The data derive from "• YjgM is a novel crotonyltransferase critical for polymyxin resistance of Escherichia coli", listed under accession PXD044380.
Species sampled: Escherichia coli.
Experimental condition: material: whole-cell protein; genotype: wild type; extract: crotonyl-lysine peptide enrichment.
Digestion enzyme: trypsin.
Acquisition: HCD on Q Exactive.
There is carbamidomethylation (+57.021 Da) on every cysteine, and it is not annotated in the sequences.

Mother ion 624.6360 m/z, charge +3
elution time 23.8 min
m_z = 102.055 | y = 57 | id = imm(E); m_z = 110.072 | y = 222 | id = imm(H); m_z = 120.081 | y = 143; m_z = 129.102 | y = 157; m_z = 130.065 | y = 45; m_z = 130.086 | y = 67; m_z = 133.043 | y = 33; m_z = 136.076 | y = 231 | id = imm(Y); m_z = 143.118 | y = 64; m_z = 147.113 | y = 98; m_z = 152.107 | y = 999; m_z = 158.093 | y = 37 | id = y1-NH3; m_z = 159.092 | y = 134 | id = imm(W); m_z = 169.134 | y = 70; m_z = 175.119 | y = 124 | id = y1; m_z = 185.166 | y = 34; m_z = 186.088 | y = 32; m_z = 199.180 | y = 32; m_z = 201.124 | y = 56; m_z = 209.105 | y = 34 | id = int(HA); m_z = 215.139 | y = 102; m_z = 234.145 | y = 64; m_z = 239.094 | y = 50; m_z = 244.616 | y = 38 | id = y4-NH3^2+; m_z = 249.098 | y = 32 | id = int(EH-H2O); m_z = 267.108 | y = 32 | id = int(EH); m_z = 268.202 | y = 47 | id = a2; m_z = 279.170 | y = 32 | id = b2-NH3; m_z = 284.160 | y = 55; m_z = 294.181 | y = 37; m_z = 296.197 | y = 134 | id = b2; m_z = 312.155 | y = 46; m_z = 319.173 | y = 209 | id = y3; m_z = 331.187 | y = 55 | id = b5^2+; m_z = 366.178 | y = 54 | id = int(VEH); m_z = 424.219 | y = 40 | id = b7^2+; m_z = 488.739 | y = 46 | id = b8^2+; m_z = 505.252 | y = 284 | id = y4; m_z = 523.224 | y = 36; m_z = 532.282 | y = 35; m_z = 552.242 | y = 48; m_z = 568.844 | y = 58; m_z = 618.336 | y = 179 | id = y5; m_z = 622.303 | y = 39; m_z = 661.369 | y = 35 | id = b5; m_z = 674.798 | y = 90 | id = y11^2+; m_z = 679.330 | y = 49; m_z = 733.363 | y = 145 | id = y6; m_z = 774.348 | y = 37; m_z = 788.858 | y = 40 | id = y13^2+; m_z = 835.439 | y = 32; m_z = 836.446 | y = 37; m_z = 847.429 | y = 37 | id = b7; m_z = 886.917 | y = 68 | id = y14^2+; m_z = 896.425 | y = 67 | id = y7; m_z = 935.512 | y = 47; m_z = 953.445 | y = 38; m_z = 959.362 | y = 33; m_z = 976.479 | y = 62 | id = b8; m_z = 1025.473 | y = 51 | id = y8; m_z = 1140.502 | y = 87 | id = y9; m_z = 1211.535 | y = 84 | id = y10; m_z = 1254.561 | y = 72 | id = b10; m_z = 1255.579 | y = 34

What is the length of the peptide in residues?
A total of 15 residues.

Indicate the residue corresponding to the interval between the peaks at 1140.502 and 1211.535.
The separation is 71.033, consistent with alanine (A) at residue mass 71.037.

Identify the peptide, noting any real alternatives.
VK(+68.03)VEHADEYDLWGSR [firm]

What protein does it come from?
Ribosomal protein uS12 methylthiotransferase RimO (rimO, P0AEI5), residues 426 to 440.

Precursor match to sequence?
Taking 624.6356 as the calculated m/z, the error equals +0.6 ppm.